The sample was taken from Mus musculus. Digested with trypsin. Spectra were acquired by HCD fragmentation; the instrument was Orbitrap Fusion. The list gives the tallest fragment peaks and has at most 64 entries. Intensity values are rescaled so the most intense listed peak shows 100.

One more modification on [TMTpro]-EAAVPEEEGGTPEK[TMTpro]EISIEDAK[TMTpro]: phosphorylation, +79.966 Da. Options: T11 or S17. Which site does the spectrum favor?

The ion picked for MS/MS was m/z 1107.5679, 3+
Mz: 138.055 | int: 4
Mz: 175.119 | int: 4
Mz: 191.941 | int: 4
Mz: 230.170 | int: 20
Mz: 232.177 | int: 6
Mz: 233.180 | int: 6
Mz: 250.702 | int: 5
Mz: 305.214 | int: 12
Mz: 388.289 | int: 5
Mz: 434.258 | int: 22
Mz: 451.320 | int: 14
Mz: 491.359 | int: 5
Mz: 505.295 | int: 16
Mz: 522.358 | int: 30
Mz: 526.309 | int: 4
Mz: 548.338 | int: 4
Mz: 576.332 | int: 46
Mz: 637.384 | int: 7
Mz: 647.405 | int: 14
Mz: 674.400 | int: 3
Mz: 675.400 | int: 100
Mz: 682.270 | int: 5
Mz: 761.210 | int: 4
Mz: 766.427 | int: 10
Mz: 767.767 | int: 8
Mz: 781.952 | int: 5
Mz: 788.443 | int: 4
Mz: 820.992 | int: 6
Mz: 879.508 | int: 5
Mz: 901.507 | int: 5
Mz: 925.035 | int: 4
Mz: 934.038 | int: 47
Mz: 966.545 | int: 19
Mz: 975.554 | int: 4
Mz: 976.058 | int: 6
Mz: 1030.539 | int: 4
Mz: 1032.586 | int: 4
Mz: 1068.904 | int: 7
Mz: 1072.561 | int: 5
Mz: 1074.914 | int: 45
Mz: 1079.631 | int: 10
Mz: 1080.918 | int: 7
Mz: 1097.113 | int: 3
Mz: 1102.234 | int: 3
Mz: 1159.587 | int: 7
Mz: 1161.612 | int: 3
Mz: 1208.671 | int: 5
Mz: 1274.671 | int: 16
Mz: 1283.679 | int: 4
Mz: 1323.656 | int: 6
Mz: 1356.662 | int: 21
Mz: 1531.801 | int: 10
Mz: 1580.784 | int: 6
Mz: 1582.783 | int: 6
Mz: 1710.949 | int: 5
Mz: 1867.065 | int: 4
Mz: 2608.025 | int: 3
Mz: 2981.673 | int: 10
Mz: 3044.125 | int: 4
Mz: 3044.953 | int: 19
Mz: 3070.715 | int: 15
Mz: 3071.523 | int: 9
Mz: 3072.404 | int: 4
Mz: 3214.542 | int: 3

T11 is the modified position, so the peptide reads [TMTpro]-EAAVPEEEGGT[Phospho]PEK[TMTpro]EISIEDAK[TMTpro]. Fits T11, not S17: y11 2+ at 934.038, y6 at 966.545 and y7 at 1079.631.

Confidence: 99%
Interpreted peaks: 451.32 -> y1 | 522.36 -> y2 | 637.38 -> y3 | 766.43 -> y4 | 879.51 -> y5 | 966.55 -> y6 | 1079.63 -> y7 | 1208.67 -> y8 | 820.99 -> y9 2+ | 1867.07 -> y11 | 934.04 -> y11 2+ | 1323.66 -> y18 2+ | 434.26 -> b1 | 505.30 -> b2 | 576.33 -> b3 | 675.40 -> b4 | 1030.54 -> b7 | 1159.59 -> b8 | 925.04 -> y11-H2O 2+ | 975.55 -> y12-H3PO4 2+ | 1032.59 -> y14-H3PO4 2+ | 1161.61 -> y16-H3PO4 2+ | 1274.67 -> y18-H3PO4 2+ | 1356.66 -> b11-H3PO4 | 1072.56 -> b15-H3PO4 2+ | 548.34 -> a3 | 647.41 -> a4 | 1074.91 -> p-H3PO4 3+ | 788.44 -> internal PEK[TMTpro]E | 305.21 -> intact tag | 976.06 -> y12-H3PO4 2+ isotope